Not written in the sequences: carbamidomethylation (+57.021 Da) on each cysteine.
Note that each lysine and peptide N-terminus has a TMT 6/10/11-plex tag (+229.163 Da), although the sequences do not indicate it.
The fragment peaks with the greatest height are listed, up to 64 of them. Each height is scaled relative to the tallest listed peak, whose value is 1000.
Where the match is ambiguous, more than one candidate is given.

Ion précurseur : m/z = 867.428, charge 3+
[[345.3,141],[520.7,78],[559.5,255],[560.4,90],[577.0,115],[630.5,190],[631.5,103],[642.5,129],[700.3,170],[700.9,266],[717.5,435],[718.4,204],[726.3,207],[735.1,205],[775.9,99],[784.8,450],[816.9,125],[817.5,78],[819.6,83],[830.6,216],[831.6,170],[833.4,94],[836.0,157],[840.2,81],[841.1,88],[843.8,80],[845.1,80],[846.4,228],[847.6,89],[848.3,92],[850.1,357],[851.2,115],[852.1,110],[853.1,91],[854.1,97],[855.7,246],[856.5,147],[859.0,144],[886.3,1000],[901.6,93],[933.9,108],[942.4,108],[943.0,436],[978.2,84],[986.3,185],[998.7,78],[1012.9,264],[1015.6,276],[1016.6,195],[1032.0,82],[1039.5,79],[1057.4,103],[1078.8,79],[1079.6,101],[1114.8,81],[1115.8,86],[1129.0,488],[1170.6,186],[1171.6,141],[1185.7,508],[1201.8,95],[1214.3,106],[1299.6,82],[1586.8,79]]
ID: TM[+15.9949]M[+15.9949]ACGGSIQTSVNALSADVLGR, probability 0.99
Molecular formula: C102[13C]4H183N30[15N]O38S3
Monoisotopic mass: 2599.2607 Da
Bond coverage: 11 of 22
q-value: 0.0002
Source protein: T-complex protein 1 subunit eta (CCT7, Q99832)
Location: 322-344
Species: Homo sapiens
Order taken from the database: T1-S8, Q10-T11, D19-V20, L21-R23
Assignments:
- 345.3: y3
- 559.5: y5
- 560.4: y5 M+1
- 630.5: y6
- 631.5: y6 M+1
- 700.3: b11²⁺
- 717.5: y7
- 718.4: y7 M+1
- 735.1: b12-H2O²⁺
- 784.8: b13-H2O²⁺
- 830.6: y8
- 886.3: b15²⁺
- 901.6: y9
- 942.4: b16²⁺ or a7
- 986.3: b17²⁺
- 998.7: y10-NH3
- 1015.6: y10
- 1016.6: y10 M+1
- 1039.5: b8-H2O
- 1057.4: b8
- 1114.8: y11
- 1129.0: b20²⁺
- 1170.6: b9
- 1171.6: b9 M+1
- 1201.8: y12

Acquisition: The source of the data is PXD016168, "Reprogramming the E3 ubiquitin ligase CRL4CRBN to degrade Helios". Biological source: Homo sapiens. Proteins were subjected to digestion with trypsin. Acquisition details: instrument Orbitrap Fusion Lumos, fragmentation CID. Fragments were measured at unit resolution, so match them within 0.5 m/z.